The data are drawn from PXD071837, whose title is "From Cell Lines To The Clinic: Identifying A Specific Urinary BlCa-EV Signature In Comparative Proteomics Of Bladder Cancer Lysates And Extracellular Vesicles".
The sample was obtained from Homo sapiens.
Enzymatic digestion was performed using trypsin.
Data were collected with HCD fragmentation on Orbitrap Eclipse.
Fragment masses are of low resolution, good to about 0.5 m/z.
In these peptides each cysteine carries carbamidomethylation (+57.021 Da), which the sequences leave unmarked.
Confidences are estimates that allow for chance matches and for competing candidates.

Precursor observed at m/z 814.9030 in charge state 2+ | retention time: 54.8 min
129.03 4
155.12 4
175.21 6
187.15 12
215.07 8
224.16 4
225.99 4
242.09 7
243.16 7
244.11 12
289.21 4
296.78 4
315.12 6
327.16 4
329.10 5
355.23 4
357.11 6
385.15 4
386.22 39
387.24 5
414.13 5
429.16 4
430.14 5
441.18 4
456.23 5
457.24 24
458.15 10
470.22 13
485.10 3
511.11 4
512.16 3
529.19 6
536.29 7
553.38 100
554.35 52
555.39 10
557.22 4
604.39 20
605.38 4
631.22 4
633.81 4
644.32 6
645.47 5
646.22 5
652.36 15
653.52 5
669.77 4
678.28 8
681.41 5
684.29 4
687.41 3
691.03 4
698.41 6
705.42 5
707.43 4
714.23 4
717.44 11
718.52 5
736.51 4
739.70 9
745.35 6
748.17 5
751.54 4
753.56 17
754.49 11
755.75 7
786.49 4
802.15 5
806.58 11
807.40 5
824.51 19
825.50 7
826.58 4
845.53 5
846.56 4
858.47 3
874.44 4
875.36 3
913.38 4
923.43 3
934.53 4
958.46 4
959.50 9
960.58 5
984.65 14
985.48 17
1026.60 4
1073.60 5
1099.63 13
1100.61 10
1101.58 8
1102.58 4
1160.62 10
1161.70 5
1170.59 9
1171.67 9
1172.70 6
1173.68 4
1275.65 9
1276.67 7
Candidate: TLNEADCATVPPAIR with an M+1 precursor (about even, 45%) / TLN[Deamidated]EADCATVPPAIR (less likely, 25%)
Precursor neutral mass: 1627.791 Da (M+1 peak)
What each peak is (best match): 175.21 [y1]; 187.15 [a2]; 215.07 [b2]; 329.10 [b3]; 441.18 [b4-NH3]; 456.23 [y4]; 529.19 [b5]; 536.29 [y5-NH3]; 553.38 [y5]; 644.32 [b6]; 652.36 [y6]; 653.52 [y6 isotope]; 736.51 [y7-NH3]; 753.56 [y7]; 824.51 [y8]; 825.50 [y8 isotope]; 958.46 [b9-H2O]; 959.50 [b9-NH3]; 960.58 [b9-NH3 isotope]; 984.65 [y9]; 1099.63 [y10]; 1100.61 [y10 isotope]; 1170.59 [y11]